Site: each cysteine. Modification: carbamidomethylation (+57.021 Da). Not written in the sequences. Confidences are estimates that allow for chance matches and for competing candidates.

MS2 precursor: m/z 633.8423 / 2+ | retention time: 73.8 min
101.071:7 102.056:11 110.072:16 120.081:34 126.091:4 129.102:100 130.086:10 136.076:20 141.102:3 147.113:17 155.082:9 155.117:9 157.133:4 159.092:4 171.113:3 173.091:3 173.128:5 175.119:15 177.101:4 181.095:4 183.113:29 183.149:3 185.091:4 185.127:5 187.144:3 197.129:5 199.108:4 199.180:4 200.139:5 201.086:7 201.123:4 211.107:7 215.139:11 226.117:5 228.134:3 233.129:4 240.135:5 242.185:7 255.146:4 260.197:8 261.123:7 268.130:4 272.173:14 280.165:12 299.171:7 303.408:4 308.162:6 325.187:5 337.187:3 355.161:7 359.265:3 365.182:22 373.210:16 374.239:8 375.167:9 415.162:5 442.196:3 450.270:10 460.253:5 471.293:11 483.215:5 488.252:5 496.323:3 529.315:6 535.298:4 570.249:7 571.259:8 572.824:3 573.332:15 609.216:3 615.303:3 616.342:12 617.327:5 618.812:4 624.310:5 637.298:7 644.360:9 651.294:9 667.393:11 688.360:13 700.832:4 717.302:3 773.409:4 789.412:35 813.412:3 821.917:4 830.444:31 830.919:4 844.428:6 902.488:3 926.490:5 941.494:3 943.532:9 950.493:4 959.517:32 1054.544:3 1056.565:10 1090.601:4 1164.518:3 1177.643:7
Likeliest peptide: D(-h2o)IPGLTDTTVPR, probability 90%
Mods: dehydration on D1 | Formula: C55H91N15O19 | Calculated monoisotopic mass: 1265.6616 Da | Bonds covered: 8 of 11 | Protein match: Small ribosomal subunit protein eS6 (RPS6, P62753) | Protein positions: 120-131 | Organism: Homo sapiens | Residues whose order the peaks leave open: D1-I2, T8-V10
Fragment matches: 175.119: y1 | 183.113: a2 | 211.107: b2 | 255.146: y2-17 | 272.173: y2 | 280.165: a3 | 308.162: b3 | 337.187: a4 | 365.182: b4 | 460.253: b5-18 | 573.332: y5 | 688.360: y6 | 789.412: y7 | 902.488: y8 | 941.494: y9-18 | 959.517: y9 | 1056.565: y10

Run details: Sample origin: Homo sapiens. Digested with trypsin. MS/MS on Q Exactive HF, fragmentation by HCD.